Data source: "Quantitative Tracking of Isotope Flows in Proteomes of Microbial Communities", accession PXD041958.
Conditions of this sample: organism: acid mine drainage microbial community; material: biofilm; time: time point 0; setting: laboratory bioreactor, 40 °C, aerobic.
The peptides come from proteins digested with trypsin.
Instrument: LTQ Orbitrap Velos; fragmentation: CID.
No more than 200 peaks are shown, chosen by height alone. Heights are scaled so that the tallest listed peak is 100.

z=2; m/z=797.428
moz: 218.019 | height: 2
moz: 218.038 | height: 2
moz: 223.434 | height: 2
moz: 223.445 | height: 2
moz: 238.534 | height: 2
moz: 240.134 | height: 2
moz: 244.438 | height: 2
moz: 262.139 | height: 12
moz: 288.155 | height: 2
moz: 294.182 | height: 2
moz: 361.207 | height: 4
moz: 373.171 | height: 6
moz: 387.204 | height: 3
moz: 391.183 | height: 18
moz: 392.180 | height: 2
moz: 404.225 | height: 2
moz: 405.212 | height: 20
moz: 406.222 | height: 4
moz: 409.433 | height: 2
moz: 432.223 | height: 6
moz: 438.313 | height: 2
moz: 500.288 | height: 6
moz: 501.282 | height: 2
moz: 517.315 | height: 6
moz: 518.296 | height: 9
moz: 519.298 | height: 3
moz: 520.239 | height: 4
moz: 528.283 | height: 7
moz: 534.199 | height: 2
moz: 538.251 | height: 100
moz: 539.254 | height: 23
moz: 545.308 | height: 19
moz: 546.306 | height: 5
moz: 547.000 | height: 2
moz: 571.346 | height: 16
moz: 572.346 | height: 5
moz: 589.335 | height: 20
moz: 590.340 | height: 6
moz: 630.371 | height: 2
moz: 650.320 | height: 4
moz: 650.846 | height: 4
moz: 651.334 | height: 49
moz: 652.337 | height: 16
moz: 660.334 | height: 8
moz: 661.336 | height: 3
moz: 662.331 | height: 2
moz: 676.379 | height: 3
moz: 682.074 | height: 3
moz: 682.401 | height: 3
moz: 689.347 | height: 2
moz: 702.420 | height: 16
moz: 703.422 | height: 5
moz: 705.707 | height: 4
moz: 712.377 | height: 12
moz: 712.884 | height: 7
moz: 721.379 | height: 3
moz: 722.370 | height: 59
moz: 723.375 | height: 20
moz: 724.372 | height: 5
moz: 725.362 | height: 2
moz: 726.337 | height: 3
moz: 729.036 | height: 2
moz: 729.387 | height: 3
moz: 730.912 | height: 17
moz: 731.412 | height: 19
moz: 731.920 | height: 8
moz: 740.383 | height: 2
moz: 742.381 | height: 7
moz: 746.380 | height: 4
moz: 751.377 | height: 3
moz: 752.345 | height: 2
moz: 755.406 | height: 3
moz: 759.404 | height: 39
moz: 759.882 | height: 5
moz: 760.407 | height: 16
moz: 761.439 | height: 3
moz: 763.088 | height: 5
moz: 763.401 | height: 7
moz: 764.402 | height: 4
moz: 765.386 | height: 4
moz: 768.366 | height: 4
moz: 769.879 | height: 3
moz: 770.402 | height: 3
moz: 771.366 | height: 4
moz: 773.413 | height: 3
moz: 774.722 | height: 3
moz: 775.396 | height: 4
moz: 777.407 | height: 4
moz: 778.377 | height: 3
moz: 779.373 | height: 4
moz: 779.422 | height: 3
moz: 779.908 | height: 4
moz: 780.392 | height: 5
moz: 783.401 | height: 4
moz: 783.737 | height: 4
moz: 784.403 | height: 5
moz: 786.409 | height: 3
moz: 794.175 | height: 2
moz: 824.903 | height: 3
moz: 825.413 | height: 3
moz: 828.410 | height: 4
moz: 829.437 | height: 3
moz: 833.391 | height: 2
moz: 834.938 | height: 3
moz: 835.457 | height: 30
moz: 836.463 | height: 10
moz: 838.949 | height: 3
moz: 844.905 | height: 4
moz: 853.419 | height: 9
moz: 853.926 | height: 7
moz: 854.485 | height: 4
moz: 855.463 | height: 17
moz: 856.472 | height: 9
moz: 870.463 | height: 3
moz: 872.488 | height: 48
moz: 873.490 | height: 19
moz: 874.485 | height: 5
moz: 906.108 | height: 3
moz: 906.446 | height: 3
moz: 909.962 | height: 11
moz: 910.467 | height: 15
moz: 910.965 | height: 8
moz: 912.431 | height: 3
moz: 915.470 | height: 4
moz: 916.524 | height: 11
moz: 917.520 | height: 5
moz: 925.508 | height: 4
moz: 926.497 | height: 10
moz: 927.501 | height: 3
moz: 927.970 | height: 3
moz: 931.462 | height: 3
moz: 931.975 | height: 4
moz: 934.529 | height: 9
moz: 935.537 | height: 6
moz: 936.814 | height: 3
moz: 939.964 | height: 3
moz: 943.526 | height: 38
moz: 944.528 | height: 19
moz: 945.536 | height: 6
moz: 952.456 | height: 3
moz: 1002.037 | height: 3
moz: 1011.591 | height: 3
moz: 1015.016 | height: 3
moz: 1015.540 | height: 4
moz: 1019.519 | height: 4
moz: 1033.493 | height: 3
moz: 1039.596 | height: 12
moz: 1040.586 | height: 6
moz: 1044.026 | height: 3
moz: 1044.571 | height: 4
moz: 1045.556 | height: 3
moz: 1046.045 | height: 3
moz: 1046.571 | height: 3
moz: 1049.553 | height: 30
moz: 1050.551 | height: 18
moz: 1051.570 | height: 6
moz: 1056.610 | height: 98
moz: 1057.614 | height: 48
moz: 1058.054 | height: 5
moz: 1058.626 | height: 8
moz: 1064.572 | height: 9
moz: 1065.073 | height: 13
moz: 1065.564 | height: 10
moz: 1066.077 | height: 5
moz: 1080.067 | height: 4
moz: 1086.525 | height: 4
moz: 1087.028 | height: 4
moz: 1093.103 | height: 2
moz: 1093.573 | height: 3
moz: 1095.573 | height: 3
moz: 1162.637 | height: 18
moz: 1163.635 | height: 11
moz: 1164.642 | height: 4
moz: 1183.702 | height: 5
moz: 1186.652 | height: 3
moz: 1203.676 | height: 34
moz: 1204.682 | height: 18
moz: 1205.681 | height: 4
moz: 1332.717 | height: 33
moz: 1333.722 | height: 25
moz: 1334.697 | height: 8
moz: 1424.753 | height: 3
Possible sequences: {"GLNFLDVLALFEKD": 0.99}
Mods: none
Matched intensity: 67%
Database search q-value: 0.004
Neutral mass: 1592.841 Da
Order not fixed by the main ion series: G1-L2, N3-F4
Peak assignments: y2 = 262.139; y3-H2O = 373.171; FEK-H2O internal = 387.204; y3 = 391.183; FEK internal = 405.212; b4 = 432.223; a5 = 517.315; LFEK internal = 518.296; LFEK internal M+1 = 519.298; y4-H2O = 520.239; b5-NH3 = 528.283; y4 = 538.251; y4 M+1 = 539.254; b5 = 545.308; y5 = 651.334; y5 M+1 = 652.337; b6 = 660.334; b6 M+1 = 661.336; y12(2+) = 712.377; y12(2+) M+1 = 712.884; y6 = 722.370; y6 M+1 = 723.375; y6 M+2 = 724.372; b13(2+) = 730.912; a7 = 731.412; b7-NH3 = 742.381; b7 = 759.404; b7 M+1 = 760.407; y7 = 835.457; y7 M+1 = 836.463; b8-H2O = 854.485; b8-NH3 = 855.463; b8-NH3 M+1 = 856.472; b8 = 872.488; b8 M+1 = 873.490; b9-H2O = 925.508; b9-NH3 = 926.497; b9-NH3 M+1 = 927.501; y8 = 934.529; y8 M+1 = 935.537; b9 = 943.526; b9 M+1 = 944.528; b9 M+2 = 945.536; y9 = 1049.553; y9 M+1 = 1050.551; b10 = 1056.610; b10 M+1 = 1057.614; b10 M+2 = 1058.626; y10 = 1162.637; y10 M+1 = 1163.635; y10 M+2 = 1164.642; b11-NH3 = 1186.652; b11 = 1203.676; b11 M+1 = 1204.682; b11 M+2 = 1205.681; b12 = 1332.717; b12 M+1 = 1333.722